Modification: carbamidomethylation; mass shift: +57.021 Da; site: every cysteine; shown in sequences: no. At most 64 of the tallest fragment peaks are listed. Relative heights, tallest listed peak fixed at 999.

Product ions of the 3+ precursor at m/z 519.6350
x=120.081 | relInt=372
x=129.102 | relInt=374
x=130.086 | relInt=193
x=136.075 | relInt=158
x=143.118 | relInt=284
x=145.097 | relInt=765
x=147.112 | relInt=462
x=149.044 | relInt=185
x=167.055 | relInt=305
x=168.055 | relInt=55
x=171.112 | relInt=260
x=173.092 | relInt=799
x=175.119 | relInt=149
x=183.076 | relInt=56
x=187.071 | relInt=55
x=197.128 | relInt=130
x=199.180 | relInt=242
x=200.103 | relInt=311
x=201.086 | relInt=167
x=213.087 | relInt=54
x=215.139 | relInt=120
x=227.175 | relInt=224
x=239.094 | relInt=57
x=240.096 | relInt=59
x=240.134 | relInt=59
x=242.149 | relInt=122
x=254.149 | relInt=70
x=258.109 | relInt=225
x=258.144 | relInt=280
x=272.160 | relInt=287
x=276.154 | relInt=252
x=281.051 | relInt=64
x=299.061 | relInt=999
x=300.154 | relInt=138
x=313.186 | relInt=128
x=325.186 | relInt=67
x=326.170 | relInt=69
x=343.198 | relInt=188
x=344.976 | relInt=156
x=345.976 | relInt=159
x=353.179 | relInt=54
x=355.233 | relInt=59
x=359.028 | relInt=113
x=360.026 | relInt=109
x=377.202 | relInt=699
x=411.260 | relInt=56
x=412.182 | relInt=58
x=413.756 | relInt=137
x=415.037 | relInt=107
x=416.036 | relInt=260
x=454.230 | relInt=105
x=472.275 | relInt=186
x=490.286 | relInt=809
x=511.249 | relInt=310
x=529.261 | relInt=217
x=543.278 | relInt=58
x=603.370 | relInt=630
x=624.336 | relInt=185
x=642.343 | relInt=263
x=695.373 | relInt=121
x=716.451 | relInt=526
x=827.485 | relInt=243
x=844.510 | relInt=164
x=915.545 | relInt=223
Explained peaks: 147.112 -> y(1) +K, 276.154 -> y(2) +E, 377.202 -> y(3) +T, 490.286 -> y(4) +L, 603.370 -> y(5) +I, 716.451 -> y(6) +L, 844.510 -> y(7) +Q, 915.545 -> y(8) +A, 173.092 -> b(2) +TA, 272.160 -> b(3) +V, 343.198 -> b(4) +A, 529.261 -> b(6) +EG, 642.343 -> b(7) +L, 129.102 -> y(1)-H2O, 130.086 -> y(1)-NH3, 258.144 -> y(2)-H2O, 472.275 -> y(4)-H2O, 827.485 -> y(7)-NH3, 413.756 -> y(7)-H2O^2, 254.149 -> b(3)-H2O, 325.186 -> b(4)-H2O, 454.230 -> b(5)-H2O, 511.249 -> b(6)-H2O, 624.336 -> b(7)-H2O, 695.373 -> b(8)-H2O, 145.097 -> a(2), 143.118 -> int(AV-CO), 171.112 -> int(AV), 183.076 -> int(AE-H2O), 187.071 -> int(EG), 197.128 -> int(LT-H2O), 199.180 -> int(LI-CO), 200.103 -> int(AQ), 201.086 -> int(AE), 215.139 -> int(LT), 227.175 -> int(LI), 240.096 -> int(AEG-H2O), 242.149 -> int(QL), 258.109 -> int(AEG), 300.154 -> int(VAE), 313.186 -> int(LAQ), 355.233 -> int(QLI)
Potential peptides:
1. TAVAEGLAQLILTEK - 99%
Modifications: none
Chemical formula: C69H121N17O23
Calculated monoisotopic mass: 1555.8821 Da
Precursor error: +0.7 ppm
Explained intensity: 75%
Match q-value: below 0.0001
Species: Phaeodactylum tricornutum
Residues the ladder does not order: T1-A2, E5-G6

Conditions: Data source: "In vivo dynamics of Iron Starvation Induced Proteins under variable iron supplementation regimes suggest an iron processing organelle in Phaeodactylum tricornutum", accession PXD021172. Source organism: Phaeodactylum tricornutum. Protease used: trypsin. The measurements were made on Q Exactive Plus.